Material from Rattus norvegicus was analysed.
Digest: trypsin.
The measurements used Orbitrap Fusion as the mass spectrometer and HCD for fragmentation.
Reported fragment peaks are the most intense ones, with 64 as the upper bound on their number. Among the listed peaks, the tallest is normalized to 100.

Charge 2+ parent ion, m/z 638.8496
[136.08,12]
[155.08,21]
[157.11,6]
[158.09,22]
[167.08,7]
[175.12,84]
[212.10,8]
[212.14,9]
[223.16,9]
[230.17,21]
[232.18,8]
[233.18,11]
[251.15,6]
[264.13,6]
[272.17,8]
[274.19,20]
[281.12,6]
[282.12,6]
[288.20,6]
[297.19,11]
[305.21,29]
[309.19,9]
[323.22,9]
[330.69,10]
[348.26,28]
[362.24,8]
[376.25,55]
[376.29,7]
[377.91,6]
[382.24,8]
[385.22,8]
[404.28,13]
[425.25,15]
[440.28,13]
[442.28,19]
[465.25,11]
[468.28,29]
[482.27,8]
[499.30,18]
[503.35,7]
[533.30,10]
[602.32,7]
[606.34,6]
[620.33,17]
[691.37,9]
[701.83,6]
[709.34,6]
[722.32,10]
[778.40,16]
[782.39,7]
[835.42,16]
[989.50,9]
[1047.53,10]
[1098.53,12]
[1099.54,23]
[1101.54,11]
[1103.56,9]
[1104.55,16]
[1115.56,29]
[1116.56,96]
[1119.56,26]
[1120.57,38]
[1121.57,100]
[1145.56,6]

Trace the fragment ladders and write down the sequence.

Precursor record: m/z 638.8496 | charge 2+ | neutral mass 1275.685 Da.

From the C-terminus, the y series, with water plus one proton (19.018) as its origin:
y1 175.12: +156.10 = R
y2 288.20: +113.08 = L/I
y4 442.28: +154.08 = a gap (could be G + P, in either order)
y5 499.30: +57.02 = G
From the end of the y ladder to the whole peptide (MH+): 777.39 = an open gap

b series from the N-terminal end, starting value H+ (1.007):
b1 362.24: +361.23 = G with the terminal +304.21
b(n) 533.30: +171.06 = a gap (could be G + N, in either order)
b(n) 620.33: +87.03 = S
b(n) 691.37: +71.04 = A
b(n) 778.40: +87.03 = S
b(n) 835.42: +57.02 = G
b(n) 989.50: +154.08 = a gap (could be G + P, in either order)
End of the b ladder to MH+ - H2O: 269.18 = a gap (could be L/I + R, in either order)

From these steps alone: (+304.21)-G[gap 171.06]SASG[gap 154.08]LR. Any L could be I.

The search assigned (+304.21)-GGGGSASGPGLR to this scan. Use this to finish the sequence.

171.06: GGG, 171.064 by calculation
154.08: PG, 154.074 by calculation
The whole peptide comes to 1275.686 Da, against 1275.685 measured.

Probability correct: 0.99
Marked peaks:
157.11 y(1)-H2O
158.09 y(1)-NH3
175.12 y(1)
212.10 internal-GPG
288.20 y(2)
305.21 cleaved tag
362.24 b(1)
425.25 y(4)-NH3
442.28 y(4)
482.27 y(5)-NH3
499.30 y(5)
533.30 b(4)
602.32 b(5)-H2O
620.33 b(5)
691.37 b(6)
778.40 b(7)
835.42 b(8)
989.50 b(10)